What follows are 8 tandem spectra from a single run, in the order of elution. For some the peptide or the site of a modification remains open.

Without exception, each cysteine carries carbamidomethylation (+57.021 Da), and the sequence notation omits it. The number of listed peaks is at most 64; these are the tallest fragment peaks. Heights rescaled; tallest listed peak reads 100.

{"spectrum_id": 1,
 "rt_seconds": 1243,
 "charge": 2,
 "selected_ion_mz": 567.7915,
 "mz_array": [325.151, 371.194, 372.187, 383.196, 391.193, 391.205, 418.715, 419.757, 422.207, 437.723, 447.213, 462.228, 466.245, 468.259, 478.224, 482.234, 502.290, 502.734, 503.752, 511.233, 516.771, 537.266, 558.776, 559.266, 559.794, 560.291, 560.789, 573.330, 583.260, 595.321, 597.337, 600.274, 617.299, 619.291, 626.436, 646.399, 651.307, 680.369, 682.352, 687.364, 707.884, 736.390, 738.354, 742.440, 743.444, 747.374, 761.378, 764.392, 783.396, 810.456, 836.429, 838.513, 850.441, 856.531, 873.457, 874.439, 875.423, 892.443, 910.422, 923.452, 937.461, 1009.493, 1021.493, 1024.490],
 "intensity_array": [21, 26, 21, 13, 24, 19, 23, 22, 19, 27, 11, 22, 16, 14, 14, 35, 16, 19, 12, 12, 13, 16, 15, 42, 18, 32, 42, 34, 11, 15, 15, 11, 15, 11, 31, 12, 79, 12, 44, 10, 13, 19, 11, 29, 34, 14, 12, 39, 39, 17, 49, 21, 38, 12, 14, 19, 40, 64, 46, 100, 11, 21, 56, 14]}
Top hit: IEQINNFEK
P(correct): 0.95
Chemical formula: C50H79N13O17
Calculated mass: 1133.5717 Da
Error: -2.9 ppm
Intensity explained: 24%
Backbone bonds with an ion: 5 of 8
Residues the ladder does not order: N6-K9
Interpreted peaks: b_3 (371.194) | y_7-H2O++ (437.723) | y_8-NH3++ (502.734) | y_4 (537.266) | y_5 (651.307) | y_6 (764.392) | y_7-H2O (874.439) | y_7-NH3 (875.423) | y_7 (892.443) | y_8 (1021.493)

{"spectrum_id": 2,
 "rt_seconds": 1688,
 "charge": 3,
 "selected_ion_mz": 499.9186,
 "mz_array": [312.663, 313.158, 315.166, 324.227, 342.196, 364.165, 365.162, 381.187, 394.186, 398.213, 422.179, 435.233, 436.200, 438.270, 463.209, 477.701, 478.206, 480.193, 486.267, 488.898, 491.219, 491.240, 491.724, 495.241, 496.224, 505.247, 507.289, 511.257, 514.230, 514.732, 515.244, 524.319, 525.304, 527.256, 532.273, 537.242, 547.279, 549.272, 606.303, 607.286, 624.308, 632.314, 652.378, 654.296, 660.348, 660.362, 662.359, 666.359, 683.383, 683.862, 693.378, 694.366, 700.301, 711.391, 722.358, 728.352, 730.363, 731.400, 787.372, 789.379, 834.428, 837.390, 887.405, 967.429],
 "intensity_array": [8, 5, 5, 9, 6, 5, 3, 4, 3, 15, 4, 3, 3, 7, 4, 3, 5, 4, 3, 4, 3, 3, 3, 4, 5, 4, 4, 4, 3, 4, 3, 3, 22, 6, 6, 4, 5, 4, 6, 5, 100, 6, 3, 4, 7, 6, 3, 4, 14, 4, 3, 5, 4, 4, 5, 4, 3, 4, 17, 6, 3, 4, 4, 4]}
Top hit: no peptide assigned

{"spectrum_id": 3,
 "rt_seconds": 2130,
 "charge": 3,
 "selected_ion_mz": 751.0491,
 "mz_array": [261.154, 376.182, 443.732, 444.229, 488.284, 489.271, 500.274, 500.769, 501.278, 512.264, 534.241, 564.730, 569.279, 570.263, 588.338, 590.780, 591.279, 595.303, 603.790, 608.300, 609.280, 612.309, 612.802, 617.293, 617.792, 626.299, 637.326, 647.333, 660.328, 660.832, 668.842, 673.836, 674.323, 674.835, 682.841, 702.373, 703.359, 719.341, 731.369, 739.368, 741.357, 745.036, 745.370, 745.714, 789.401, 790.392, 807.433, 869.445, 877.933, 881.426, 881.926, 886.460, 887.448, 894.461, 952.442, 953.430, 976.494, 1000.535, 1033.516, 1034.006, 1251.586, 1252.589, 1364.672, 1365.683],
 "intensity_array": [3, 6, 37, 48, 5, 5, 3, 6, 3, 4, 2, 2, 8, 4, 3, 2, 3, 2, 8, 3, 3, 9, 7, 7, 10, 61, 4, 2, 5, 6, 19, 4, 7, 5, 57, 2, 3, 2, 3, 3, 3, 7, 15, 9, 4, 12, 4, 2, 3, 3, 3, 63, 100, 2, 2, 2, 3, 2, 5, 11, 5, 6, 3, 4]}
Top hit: unassigned
Part of the spectrum fits: ALDSLHLGSQDNLPSDVLNNK (3+, m/z 750.71): y_2 (261.154) | y_4 (488.284) | b_5 (500.274) | b_6 (637.326) | y_6 (702.373) | b_8 (807.433) | y_8 (886.460) | b_13 (1364.672)

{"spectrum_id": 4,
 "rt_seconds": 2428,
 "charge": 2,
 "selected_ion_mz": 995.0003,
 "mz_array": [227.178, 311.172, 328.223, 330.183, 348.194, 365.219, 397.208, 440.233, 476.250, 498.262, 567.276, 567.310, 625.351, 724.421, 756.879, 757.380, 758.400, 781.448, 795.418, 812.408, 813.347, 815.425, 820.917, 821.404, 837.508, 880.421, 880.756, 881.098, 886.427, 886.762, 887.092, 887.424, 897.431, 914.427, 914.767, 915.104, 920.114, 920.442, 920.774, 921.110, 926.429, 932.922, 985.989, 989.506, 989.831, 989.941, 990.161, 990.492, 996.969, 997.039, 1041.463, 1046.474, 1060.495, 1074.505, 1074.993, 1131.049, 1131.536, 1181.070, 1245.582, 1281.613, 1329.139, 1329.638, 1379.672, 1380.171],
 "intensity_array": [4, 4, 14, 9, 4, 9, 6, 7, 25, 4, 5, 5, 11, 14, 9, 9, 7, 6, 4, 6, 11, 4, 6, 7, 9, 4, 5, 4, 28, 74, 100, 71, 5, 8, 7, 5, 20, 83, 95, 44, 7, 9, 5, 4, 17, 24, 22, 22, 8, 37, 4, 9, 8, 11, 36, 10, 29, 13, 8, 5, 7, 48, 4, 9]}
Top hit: no confident match
Part of the spectrum fits: FSIQPELLYTTQGAEYK (2+, m/z 994.50): b_3 (348.194) | b_4 (476.250) | y_5 (567.276) | b_7 (815.425) | y_8 (897.431) | y_9 (1060.495)

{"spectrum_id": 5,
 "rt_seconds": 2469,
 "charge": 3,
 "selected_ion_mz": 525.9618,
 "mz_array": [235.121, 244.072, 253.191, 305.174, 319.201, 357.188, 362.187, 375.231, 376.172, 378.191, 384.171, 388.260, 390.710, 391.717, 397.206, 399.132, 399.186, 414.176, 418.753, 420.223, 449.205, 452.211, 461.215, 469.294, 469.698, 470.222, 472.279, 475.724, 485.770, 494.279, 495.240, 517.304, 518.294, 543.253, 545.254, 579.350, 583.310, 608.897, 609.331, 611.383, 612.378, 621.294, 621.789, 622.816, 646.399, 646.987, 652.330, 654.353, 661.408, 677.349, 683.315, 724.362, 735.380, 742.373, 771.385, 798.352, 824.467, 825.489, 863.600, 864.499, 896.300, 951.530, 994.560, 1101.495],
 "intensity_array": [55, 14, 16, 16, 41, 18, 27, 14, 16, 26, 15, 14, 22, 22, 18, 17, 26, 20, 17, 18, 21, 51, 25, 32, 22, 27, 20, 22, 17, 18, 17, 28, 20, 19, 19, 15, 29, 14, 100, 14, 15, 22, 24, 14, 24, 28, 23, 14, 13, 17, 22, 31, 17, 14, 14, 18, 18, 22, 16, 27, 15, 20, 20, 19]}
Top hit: not identified

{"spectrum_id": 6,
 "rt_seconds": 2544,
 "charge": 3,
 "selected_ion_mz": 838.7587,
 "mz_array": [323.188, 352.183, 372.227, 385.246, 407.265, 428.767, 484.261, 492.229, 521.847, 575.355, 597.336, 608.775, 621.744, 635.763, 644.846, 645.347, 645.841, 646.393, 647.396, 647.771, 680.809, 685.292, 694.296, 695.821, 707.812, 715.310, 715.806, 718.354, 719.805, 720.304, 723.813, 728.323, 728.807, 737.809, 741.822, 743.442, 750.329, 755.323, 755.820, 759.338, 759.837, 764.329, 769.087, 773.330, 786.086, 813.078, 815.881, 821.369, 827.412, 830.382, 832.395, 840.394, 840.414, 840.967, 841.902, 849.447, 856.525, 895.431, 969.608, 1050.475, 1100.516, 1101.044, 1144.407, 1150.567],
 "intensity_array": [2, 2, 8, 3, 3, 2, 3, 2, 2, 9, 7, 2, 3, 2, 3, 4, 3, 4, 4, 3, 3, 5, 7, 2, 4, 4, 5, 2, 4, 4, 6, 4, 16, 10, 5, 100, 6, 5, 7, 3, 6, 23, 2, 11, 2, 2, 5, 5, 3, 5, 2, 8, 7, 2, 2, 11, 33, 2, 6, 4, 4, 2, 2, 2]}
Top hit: unknown
Part of the spectrum fits: TLVFNHDSWDNGSAIIPAPAFLK (3+, m/z 838.43): y_3 (407.265) | y_5 (575.355) | y_6 (646.393) | y_7 (743.442) | y_8 (856.525) | y_9 (969.608) | b_9 (1100.516)

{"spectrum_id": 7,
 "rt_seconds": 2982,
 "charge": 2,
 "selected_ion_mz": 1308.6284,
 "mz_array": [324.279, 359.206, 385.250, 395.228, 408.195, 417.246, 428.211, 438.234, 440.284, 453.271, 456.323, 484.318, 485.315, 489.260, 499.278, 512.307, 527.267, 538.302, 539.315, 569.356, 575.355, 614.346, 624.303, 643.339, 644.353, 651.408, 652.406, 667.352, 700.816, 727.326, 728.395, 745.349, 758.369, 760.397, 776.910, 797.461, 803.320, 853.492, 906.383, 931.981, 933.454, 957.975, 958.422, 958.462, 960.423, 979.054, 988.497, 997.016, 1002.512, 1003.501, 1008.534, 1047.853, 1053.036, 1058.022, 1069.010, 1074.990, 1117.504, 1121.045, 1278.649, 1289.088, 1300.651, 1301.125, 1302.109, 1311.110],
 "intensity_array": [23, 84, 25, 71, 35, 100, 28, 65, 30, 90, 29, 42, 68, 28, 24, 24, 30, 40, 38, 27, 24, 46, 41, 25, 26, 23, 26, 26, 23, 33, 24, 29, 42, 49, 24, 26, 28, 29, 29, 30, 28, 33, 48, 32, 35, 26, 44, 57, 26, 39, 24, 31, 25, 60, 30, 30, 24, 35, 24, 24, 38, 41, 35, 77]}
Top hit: no peptide assigned

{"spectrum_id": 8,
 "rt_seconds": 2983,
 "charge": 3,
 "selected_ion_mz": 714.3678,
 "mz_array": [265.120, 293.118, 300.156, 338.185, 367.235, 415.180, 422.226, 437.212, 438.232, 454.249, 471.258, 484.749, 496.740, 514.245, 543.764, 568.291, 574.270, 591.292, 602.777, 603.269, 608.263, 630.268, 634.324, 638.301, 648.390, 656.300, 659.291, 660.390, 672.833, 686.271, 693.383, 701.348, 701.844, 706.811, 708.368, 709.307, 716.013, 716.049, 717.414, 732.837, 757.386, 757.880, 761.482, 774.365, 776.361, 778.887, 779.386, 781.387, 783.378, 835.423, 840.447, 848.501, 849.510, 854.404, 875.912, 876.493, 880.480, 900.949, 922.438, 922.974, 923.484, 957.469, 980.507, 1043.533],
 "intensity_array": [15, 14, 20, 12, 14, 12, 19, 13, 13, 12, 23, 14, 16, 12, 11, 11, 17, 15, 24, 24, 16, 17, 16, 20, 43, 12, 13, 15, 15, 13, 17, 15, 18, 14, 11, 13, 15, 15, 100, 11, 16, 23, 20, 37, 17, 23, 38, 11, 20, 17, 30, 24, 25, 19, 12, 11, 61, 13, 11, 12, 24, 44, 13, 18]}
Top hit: no confident match
Part of the spectrum fits: GNVVTNPGDLMYYGIDATIK (3+, m/z 714.35): b_5 (471.258) | y_6 (660.390) | y_7 (717.414) | b_9 (854.404) | y_8 (880.480)

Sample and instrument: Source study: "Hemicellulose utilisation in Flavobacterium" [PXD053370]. The sample was taken from Flavobacterium sp. F52. Experimental condition: strain: DSM2064 (UW101); material: whole cells; medium: minimal A medium with xyloglucan. Proteolysis was carried out with trypsin. Mass spectrometer used: Orbitrap Fusion.